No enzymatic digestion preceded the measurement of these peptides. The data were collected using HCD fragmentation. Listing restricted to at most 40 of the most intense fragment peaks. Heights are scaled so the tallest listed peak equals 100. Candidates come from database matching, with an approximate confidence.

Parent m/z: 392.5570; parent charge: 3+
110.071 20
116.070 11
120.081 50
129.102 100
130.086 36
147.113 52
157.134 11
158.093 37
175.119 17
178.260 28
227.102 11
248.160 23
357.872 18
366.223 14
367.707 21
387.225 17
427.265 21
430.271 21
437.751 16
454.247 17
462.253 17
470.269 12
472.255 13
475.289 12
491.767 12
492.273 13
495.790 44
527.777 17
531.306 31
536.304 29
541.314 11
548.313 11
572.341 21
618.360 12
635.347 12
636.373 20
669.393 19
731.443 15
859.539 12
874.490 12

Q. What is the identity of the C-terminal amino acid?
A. Lysine (K).

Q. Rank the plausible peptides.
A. NAMKIRDVTK
Posterior probability: 0.99

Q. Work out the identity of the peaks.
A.
116.07	y2-17^2+
129.10	y1-18
130.09	y1-17
147.11	y1
158.09	a2
248.16	y2
366.22	y6^2+
430.27	y7^2+
462.25	y4
495.79	y8^2+
531.31	y9^2+
618.36	y5
731.44	y6
859.54	y7

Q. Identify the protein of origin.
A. Eukaryotic translation initiation factor 3 subunit C-like protein (EIF3CL, B5ME19), residues 69 to 78; number of other genes with the same peptide: 1.

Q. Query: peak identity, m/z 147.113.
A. That's y1 at m/z 147.113, in other words the last residue (K), charge 1+.

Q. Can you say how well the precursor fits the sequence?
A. That is an error of 0.0 ppm, since the calculated m/z is 392.5570.

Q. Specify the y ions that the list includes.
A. y1, y2, y4, y5, y6, y7, y8 and y9.